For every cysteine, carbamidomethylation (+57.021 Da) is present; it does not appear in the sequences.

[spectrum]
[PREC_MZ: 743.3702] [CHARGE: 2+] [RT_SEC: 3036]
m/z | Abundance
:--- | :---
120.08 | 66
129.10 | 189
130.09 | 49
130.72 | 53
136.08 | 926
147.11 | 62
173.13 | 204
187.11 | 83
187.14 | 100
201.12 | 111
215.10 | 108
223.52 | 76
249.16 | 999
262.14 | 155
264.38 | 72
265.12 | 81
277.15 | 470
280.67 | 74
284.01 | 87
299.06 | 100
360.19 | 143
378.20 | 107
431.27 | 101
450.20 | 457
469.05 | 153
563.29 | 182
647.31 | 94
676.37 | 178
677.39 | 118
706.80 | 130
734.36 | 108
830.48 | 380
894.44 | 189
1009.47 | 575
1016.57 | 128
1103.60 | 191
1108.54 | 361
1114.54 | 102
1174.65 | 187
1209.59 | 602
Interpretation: LYTVDSMLLGMDK
Probability: 0.99
Alternative assignments: n/a
Modified residues: none | Theoretical neutral mass: 1484.7255 Da | Precursor mass error: +0.2 ppm | Matched intensity: 74% | Bonds covered: 9 of 12 | Taxon: Homo sapiens
Labelled peaks: y1-H2O 129.10, y1-NH3 130.09, Imm-Y 136.08, y1 147.11, internal TV-CO 173.13, internal VD-CO 187.11, internal TV 201.12, internal VD 215.10, a2 249.16, y2 262.14, internal YT 265.12, b2 277.15, b3-H2O 360.19, b3 378.20, y4 450.20, y5 563.29, y6 676.37, prec-H2O 2+ 734.36, y8 894.44, y9 1009.47, y10 1108.54, y11 1209.59

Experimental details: Sample from Homo sapiens. Frag. method: HCD.